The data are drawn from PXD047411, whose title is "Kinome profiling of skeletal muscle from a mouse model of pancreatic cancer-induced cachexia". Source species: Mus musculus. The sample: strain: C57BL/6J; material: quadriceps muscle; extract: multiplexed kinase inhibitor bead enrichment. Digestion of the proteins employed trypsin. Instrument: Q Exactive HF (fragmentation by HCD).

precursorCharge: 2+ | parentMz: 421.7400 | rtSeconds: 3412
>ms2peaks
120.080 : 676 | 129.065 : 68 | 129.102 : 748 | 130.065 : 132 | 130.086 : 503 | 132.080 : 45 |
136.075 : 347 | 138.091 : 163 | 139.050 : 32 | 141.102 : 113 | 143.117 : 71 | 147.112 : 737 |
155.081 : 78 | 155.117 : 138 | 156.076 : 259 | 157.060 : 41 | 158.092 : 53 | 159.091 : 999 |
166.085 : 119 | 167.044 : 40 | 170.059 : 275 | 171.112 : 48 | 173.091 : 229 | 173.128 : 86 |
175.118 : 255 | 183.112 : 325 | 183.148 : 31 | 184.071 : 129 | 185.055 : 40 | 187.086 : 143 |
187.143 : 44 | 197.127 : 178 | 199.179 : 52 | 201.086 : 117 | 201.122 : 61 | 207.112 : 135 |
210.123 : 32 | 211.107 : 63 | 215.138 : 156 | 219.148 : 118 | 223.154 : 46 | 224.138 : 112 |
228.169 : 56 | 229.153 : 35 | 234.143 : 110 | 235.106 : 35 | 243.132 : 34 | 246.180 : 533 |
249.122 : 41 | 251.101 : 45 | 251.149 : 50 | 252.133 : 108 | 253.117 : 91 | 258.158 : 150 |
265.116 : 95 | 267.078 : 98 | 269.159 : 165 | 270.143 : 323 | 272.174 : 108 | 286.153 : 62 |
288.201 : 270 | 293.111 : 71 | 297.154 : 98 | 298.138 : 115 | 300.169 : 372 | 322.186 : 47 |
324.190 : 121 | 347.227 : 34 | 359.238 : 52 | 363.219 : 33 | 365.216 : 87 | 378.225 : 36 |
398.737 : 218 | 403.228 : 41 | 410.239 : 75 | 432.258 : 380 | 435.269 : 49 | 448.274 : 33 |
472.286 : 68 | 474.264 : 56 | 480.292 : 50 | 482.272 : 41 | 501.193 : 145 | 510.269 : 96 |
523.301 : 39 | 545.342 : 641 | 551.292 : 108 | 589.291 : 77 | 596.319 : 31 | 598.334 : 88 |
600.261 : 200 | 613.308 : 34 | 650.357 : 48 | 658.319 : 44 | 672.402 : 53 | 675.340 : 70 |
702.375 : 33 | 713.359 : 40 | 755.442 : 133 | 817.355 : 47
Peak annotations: 147.112 y1 +K, 246.180 y2 +V, 432.258 y3 +W, 545.342 y4 +L, 185.055 b2 +N[Ammonia-loss]S, 298.138 b3 +L, 129.102 y1-H2O, 130.086 y1-NH3, 228.169 y2-H2O, 229.153 y2-NH3, 167.044 b2-H2O, 157.060 a2, 270.143 a3, 159.091 Imm-W
Candidate peptides:
* N[Ammonia-loss]SLLWVK | doubtful
* N[Ammonia-loss]SILWVK | doubtful